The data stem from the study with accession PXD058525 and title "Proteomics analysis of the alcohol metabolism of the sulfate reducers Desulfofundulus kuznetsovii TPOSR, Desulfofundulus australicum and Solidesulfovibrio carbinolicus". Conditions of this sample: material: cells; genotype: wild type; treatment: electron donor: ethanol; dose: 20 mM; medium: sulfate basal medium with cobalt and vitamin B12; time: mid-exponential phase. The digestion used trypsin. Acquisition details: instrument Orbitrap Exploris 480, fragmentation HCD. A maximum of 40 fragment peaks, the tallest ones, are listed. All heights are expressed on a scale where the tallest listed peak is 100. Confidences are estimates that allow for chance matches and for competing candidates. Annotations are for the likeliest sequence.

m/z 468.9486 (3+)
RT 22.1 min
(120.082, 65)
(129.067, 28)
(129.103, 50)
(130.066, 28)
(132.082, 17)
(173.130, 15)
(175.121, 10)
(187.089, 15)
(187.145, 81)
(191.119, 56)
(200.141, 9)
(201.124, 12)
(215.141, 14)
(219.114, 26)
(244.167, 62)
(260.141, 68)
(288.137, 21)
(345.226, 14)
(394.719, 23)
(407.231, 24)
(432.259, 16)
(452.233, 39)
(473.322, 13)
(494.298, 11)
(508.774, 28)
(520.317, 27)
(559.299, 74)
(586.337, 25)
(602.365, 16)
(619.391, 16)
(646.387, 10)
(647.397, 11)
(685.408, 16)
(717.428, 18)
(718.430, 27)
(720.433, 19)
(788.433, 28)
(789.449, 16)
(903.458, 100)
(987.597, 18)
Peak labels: 120.082 -> imm(F), 129.103 -> y1-18, 191.119 -> a2, 219.114 -> b2, 244.167 -> y2, 407.231 -> y3, 494.298 -> y9^2, 520.317 -> y4, 586.337 -> b6, 619.391 -> y5, 685.408 -> b7, 720.433 -> y6, 987.597 -> y9
Peptide matches:
1) AFAKPAVTVIYPK	high
Modifications: none; Formula: C69H109N15O16; Calculated mass: 1403.8177 Da; Precursor mass error: +4.5 ppm; Stretches of unproven order: A1-F2, A3-K4, P5-A6, P12-K13
Probably mixed in: TWTIDGEEKGLR (3+, m/z 468.91): 175.121 -> y1, 288.137 -> b2, 345.226 -> y3, 473.322 -> y4, 602.365 -> y5, 788.433 -> y7, 903.458 -> y8